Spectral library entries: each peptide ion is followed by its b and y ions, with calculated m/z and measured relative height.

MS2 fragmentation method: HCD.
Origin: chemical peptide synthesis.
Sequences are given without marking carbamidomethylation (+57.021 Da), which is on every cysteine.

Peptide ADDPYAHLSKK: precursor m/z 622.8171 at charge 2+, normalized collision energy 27
1. 147.113 98 "y1"
2. 187.071 77 "b2"
3. 275.208 32 "y2"
4. 302.098 126 "b3"
5. 362.240 80 "y3"
6. 399.151 34 "b4"
7. 423.745 20 "y7²⁺"
8. 472.272 999 "y8²⁺"
9. 475.324 52 "y4"
10. 529.785 659 "y9²⁺"
11. 549.764 7 "b10²⁺"
12. 562.214 18 "b5"
13. 587.299 87 "y10²⁺"
14. 612.383 111 "y5"
15. 633.251 45 "b6"
16. 683.420 97 "y6"
17. 770.310 41 "b7"
18. 846.483 75 "y7"
19. 883.394 62 "b8"
20. 943.536 213 "y8"
21. 970.427 37 "b9"
22. 1058.563 45 "y9"
23. 1098.521 77 "b10"
24. 1173.590 6 "y10"

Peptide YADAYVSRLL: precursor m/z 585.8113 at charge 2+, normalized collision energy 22
1. 132.102 47 "y1"
2. 235.108 549 "b2"
3. 245.186 117 "y2"
4. 350.135 527 "b3"
5. 375.729 22 "y6²⁺"
6. 401.287 102 "y3"
7. 421.172 398 "b4"
8. 463.722 323 "b8²⁺"
9. 468.761 15 "y8²⁺"
10. 488.319 546 "y4"
11. 520.264 239 "b9²⁺"
12. 584.235 322 "b5"
13. 587.388 890 "y5"
14. 683.304 165 "b6"
15. 750.451 855 "y6"
16. 770.336 25 "b7"
17. 821.488 325 "y7"
18. 926.437 192 "b8"
19. 936.515 999 "y8"
20. 1007.552 174 "y9"
21. 1039.521 80 "b9"

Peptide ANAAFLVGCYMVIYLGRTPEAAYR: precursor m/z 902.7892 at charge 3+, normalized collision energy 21
1. 186.087 95 "b2"
2. 257.124 218 "b3"
3. 328.162 158 "b4"
4. 475.230 107 "b5"
5. 588.314 181 "b6"
6. 687.382 148 "b7"
7. 981.982 202 "y16²⁺"
8. 1010.493 999 "y17²⁺"
9. 1060.027 469 "y18²⁺"
10. 1116.569 386 "y19²⁺"
11. 1190.103 392 "y20²⁺"
12. 1225.622 177 "y21²⁺"

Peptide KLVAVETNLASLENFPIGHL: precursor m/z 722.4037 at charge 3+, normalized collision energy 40
1. 132.102 28 "y1"
2. 242.186 39 "b2"
3. 268.663 47 "y5²⁺"
4. 269.161 550 "y2"
5. 320.705 16 "b6²⁺"
6. 326.182 755 "y3"
7. 341.255 133 "b3"
8. 371.229 35 "b7²⁺"
9. 412.292 161 "b4"
10. 428.250 51 "b8²⁺"
11. 439.266 131 "y4"
12. 484.792 57 "b9²⁺"
13. 511.360 339 "b5"
14. 520.311 17 "b10²⁺"
15. 536.319 999 "y5"
16. 640.403 198 "b6"
17. 683.388 194 "y6"
18. 741.451 129 "b7"
19. 797.430 106 "y7"
20. 855.493 541 "b8"
21. 926.473 105 "y8"
22. 968.578 140 "b9"
23. 1197.626 15 "y11"

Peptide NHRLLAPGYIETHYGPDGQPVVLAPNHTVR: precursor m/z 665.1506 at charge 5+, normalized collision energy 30
1. 175.119 61 "y1"
2. 204.609 34 "b3²⁺"
3. 252.109 59 "b2"
4. 256.651 36 "y4²⁺"
5. 261.151 84 "b4²⁺"
6. 268.161 12 "b7³⁺"
7. 274.187 22 "y2"
8. 313.672 24 "y5²⁺"
9. 317.693 270 "b5²⁺"
10. 353.211 468 "b6²⁺"
11. 362.198 527 "y6²⁺"
12. 375.235 60 "y3"
13. 397.717 267 "y7²⁺"
14. 401.572 236 "y11³⁺"
15. 401.738 69 "b7²⁺"
16. 408.210 39 "b3"
17. 422.231 10 "b11³⁺"
18. 430.248 148 "b8²⁺"
19. 454.259 110 "y8²⁺"
20. 501.600 44 "b13³⁺"
21. 501.607 44 "y14³⁺"
22. 503.793 194 "y9²⁺"
23. 511.780 262 "b9²⁺"
24. 512.294 201 "y4"
25. 521.294 53 "b4"
26. 533.958 25 "y15³⁺"
27. 552.965 6 "y16³⁺"
28. 553.327 41 "y10²⁺"
29. 555.955 15 "b14³⁺"
30. 568.322 120 "b10²⁺"
31. 574.962 42 "b15³⁺"
32. 601.854 316 "y11²⁺"
33. 607.313 21 "b16³⁺"
34. 607.320 21 "y17³⁺"
35. 626.337 61 "y5"
36. 632.844 74 "b11²⁺"
37. 634.378 130 "b5"
38. 645.655 72 "b17³⁺"
39. 664.662 138 "b18³⁺"
40. 683.367 41 "b12²⁺"
41. 686.689 12 "y19³⁺"
42. 705.415 547 "b6"
43. 707.348 361 "b19³⁺"
44. 723.390 999 "y6"
45. 729.703 10 "y20³⁺"
46. 739.699 36 "b20³⁺"
47. 751.897 39 "b13²⁺"
48. 751.907 39 "y14²⁺"
49. 767.398 21 "y21³⁺"
50. 772.722 14 "b21³⁺"
51. 794.427 377 "y7"
52. 828.944 41 "y16²⁺"
53. 833.428 30 "b14²⁺"
54. 840.759 11 "y23³⁺"
55. 859.490 48 "b8"
56. 861.939 44 "b15²⁺"
57. 873.110 19 "y24³⁺"
58. 907.511 334 "y8"
59. 910.466 29 "b16²⁺"
60. 910.476 29 "y17²⁺"
61. 967.979 43 "b17²⁺"
62. 996.490 96 "b18²⁺"
63. 1006.579 229 "y9"
64. 1022.553 37 "b9"
65. 1060.519 291 "b19²⁺"
66. 1105.648 27 "y10"
67. 1158.580 25 "b21²⁺"
68. 1202.700 75 "y11"
69. 1208.114 10 "b22²⁺"
70. 1264.656 13 "b23²⁺"
71. 1264.680 13 "b11"

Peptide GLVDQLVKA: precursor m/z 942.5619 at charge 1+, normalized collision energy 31
1. 171.113 260 "b2"
2. 218.150 492 "y2"
3. 270.181 521 "b3"
4. 317.218 270 "y3"
5. 385.208 429 "b4"
6. 430.302 314 "y4"
7. 513.267 999 "b5"
8. 558.361 200 "y5"
9. 626.351 986 "b6"
10. 673.388 248 "y6"
11. 725.419 416 "b7"

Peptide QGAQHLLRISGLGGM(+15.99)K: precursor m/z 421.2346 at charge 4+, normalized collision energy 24
1. 147.113 66 "y1"
2. 176.088 20 "y3²⁺"
3. 204.599 177 "y4²⁺"
4. 257.124 29 "b3"
5. 261.141 57 "y5²⁺"
6. 261.625 10 "b5²⁺"
7. 294.148 48 "y2"
8. 351.170 126 "y3"
9. 387.566 5 "y11³⁺"
10. 408.191 999 "y4"
11. 433.252 103 "y12³⁺"
12. 467.761 59 "y9²⁺"
13. 475.938 23 "y13³⁺"
14. 499.617 105 "y14³⁺"
15. 512.609 34 "b15³⁺"
16. 518.624 449 "y15³⁺"
17. 521.275 24 "y5"
18. 522.242 20 "b5"
19. 524.303 391 "y10²⁺"
20. 578.297 38 "y6"
21. 580.845 316 "y11²⁺"
22. 649.374 112 "y12²⁺"
23. 665.329 21 "y7"
24. 694.891 18 "b14²⁺"
25. 713.403 10 "y13²⁺"

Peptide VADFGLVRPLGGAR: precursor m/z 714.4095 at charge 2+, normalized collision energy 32
1. 171.113 48 "b2"
2. 175.119 106 "y1"
3. 286.140 81 "b3"
4. 360.199 12 "y4"
5. 433.208 11 "b4"
6. 469.798 10 "y9²⁺"
7. 478.272 21 "b9²⁺"
8. 490.230 25 "b5"
9. 498.309 15 "y10²⁺"
10. 563.324 27 "b11²⁺"
11. 570.336 113 "y6"
12. 571.843 999 "y11²⁺"
13. 603.314 15 "b6"
14. 629.357 48 "y12²⁺"
15. 664.875 9 "y13²⁺"
16. 702.382 11 "b7"
17. 858.483 37 "b8"
18. 1125.641 28 "b11"
19. 1182.663 9 "b12"
20. 1253.700 43 "b13"

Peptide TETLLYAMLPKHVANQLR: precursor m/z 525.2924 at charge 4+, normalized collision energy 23
1. 231.098 270 "b2"
2. 332.145 38 "b3"
3. 419.238 23 "y7²⁺"
4. 514.285 108 "y13³⁺"
5. 523.622 30 "b14³⁺"
6. 530.305 48 "y4"
7. 531.812 164 "y9²⁺"
8. 551.980 179 "y14³⁺"
9. 558.313 35 "b5"
10. 588.354 86 "y10²⁺"
11. 589.675 115 "y15³⁺"
12. 601.342 59 "y5"
13. 623.357 999 "y16³⁺"
14. 653.874 183 "y11²⁺"
15. 666.372 73 "y17³⁺"
16. 689.393 177 "y12²⁺"
17. 721.377 38 "b6"
18. 770.924 234 "y13²⁺"
19. 827.466 197 "y14²⁺"

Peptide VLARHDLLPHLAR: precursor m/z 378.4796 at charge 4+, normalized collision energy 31
1. 175.119 151 "y1"
2. 213.160 28 "b2"
3. 246.156 97 "y2"
4. 248.653 218 "y4²⁺"
5. 297.180 334 "y5²⁺"
6. 346.696 30 "b6²⁺"
7. 357.873 9 "y9³⁺"
8. 359.240 301 "y3"
9. 403.238 41 "b7²⁺"
10. 433.586 75 "y11³⁺"
11. 440.298 4 "b4"
12. 459.780 20 "b8²⁺"
13. 471.281 92 "y12³⁺"
14. 496.299 296 "y4"
15. 508.306 5 "b9²⁺"
16. 536.307 15 "y9²⁺"
17. 593.352 999 "y5"
18. 649.876 14 "y11²⁺"
19. 692.384 22 "b6"
20. 805.468 12 "b7"
21. 918.552 15 "b8"
22. 934.547 4 "y8"